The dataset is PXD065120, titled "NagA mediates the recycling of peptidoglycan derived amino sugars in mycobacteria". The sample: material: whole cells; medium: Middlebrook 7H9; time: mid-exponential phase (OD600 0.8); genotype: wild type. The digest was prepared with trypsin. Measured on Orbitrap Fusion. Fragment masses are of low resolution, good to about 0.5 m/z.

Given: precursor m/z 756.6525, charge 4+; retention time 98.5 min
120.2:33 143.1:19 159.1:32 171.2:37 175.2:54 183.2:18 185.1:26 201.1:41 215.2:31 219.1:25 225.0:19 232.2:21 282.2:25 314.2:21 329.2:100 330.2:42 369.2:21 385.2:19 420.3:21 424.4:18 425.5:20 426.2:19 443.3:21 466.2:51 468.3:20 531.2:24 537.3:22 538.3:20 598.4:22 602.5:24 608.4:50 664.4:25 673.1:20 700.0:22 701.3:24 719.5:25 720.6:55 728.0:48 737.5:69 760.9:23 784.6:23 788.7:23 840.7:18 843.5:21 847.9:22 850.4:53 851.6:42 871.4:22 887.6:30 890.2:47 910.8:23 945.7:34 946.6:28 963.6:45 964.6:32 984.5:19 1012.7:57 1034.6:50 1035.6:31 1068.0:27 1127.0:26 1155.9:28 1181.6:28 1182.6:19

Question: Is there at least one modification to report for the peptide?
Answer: No reportable modification.

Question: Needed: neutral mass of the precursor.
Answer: 3022.581 Da [(m/z − 1.00728) × 4].

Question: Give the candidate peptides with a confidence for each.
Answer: {"LGSGGVMLPNHAPLAVAEQFALLEAAHPGR": "high"}

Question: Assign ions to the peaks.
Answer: 120.2 [imm F] | 143.1 [a2] | 171.2 [b2] | 175.2 [y1] | 232.2 [y2] | 329.2 [y3] | 369.2 [y7++] | 443.3 [a6] | 466.2 [y4] | 537.3 [y5] | 598.4 [y17+++] | 602.5 [b7] | 608.4 [y6] | 673.1 [b14++] | 737.5 [y7] | 784.6 [b17-H2O++ or a9] | 840.7 [y16++] | 850.4 [y8] | 945.7 [y18++] | 963.6 [y9] | 964.6 [y9 isotope] | 1034.6 [y10] | 1035.6 [y10 isotope] | 1181.6 [y11] | 1182.6 [y11 isotope]

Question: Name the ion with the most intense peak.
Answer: What appears at m/z 329.2 is y3, namely the last 3 residues (PGR), charge 1+.

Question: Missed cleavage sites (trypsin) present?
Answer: Missed sites: 0.

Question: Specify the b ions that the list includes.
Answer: b2, b7 and b14.